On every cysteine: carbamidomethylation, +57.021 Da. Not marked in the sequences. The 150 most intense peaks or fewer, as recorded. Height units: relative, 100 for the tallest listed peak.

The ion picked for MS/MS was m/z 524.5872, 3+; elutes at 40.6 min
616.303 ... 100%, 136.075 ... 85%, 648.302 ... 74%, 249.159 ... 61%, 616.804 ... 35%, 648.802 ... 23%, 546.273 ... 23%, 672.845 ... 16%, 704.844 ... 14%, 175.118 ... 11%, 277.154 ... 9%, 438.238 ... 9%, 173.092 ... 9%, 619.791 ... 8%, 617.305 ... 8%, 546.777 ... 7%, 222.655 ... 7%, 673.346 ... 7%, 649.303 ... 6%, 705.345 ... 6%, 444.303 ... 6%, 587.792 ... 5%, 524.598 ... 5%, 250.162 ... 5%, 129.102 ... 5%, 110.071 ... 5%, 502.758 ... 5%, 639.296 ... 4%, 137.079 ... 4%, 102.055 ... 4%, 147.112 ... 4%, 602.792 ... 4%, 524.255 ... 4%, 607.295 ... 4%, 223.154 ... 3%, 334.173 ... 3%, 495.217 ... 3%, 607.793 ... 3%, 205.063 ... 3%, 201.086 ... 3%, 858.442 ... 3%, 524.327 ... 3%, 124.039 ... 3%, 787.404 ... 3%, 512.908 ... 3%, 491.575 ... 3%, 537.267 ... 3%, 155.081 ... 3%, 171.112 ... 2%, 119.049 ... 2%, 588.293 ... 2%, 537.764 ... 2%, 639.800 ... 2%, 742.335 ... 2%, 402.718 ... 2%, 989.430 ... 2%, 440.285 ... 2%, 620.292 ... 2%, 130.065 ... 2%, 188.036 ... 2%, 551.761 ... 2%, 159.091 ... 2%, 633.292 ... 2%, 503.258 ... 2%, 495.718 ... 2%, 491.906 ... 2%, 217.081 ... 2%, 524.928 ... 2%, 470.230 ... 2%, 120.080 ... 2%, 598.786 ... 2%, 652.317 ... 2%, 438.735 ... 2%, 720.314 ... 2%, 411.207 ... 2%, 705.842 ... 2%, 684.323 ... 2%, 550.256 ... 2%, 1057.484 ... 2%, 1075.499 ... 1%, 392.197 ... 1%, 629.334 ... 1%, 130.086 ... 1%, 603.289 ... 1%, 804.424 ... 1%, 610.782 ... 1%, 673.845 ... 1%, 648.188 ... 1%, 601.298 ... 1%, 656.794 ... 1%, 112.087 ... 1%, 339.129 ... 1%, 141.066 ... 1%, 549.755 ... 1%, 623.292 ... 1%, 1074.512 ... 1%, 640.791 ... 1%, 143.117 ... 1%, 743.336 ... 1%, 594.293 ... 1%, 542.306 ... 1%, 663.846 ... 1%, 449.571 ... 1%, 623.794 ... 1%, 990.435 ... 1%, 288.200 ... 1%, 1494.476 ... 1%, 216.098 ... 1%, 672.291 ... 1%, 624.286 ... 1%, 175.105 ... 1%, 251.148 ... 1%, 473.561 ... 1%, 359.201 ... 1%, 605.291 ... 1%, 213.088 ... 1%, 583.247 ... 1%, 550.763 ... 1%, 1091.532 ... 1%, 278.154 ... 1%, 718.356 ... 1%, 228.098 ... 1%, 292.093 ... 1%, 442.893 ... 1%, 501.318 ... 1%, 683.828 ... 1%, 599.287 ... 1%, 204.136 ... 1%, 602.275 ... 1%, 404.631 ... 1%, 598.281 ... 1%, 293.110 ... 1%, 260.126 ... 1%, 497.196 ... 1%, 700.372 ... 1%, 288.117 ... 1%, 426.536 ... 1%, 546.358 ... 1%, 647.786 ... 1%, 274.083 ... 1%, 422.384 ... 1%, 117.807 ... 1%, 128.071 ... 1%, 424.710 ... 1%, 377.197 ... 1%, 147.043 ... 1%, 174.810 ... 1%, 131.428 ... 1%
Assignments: y12-CH4SO(2+) 616.303, imm. Y 136.075, y12(2+) 648.302, a2 249.159, y12-CH4SO(2+) iso1 616.804, y12(2+) iso1 648.802, y10(2+) 546.273, y13-CH4SO(2+) 672.845, y13(2+) 704.844, y1 175.118, b2 277.154, y8(2+) 438.238, internal EA-CO 173.092, y11(2+) 619.791, y12-CH4SO(2+) iso2 617.305, y10(2+) iso1 546.777, y3(2+) 222.655, y13-CH4SO(2+) iso1 673.346, y12(2+) iso2 649.303, y13(2+) iso1 705.345, y3 444.303, y11-CH4SO(2+) 587.792, a2 iso1 250.162, y9(2+) 502.758, y12-H2O(2+) 639.296, imm. Y iso1 137.079, imm. E 102.055, y3(2+) iso1 223.154, b3 334.173, internal GM(ox) 205.063, internal EA 201.086, y8-NH3 858.442, y7-NH3 787.404, y10-H2O(2+) 537.267, internal LG 171.112, y11-CH4SO(2+) iso1 588.293, y10-H2O(2+) iso1 537.764, y12-H2O(2+) iso1 639.800, y7(2+) 402.718, y11(2+) iso1 620.292, y9(2+) iso1 503.258, internal SE 217.081, y13(3+) 470.230, y8(2+) iso1 438.735, y13(2+) iso2 705.842, y5-NH3 629.334, y7 804.424, y11-H2O(2+) 610.782, y13-CH4SO(2+) iso2 673.845, imm. R-NH3 112.087, y10-NH3 1074.512, internal LG-CO 143.117, y4-NH3 542.306, y6(2+) 359.201, y10 1091.532, b2 iso1 278.154, internal GM(ox)S 292.093, y6-NH3 700.372, internal SEA 288.117, internal GM(ox)S-H2O 274.083
Best match: YLGM(ox)SEASASDIRR
Reliability: almost certain
Modifications: oxidation on M4
Elemental formula: C64H106N20O24S
Calculated monoisotopic mass: 1570.7410 Da
Precursor mass error: -0.8 ppm
Explained intensity: 82%
Cleavages seen: 10 of 13
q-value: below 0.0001
Protein: NADP-dependent oxidoreductase domain-containing protein (AXG93_4905s1160, A0A176VKX2)
Protein positions: 158-171
Organism: Marchantia polymorpha
Neutral mass: 1570.740 Da
Stretches of unproven order: A9-D11, I12-R13

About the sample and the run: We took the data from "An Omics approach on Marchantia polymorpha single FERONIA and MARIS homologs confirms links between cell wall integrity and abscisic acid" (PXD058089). The analysed material came from Marchantia polymorpha. Recorded for this sample: run type: fraction series; material: thallus with rhizoids; pooled conditions: Tak-1, Tak-2, Mpfer-1, Mpmri-1; extract: strong cation exchange fractionation; fraction: SCX fraction 8. The digesting enzyme was trypsin. Fragmentation by HCD; spectra measured on Q Exactive Plus.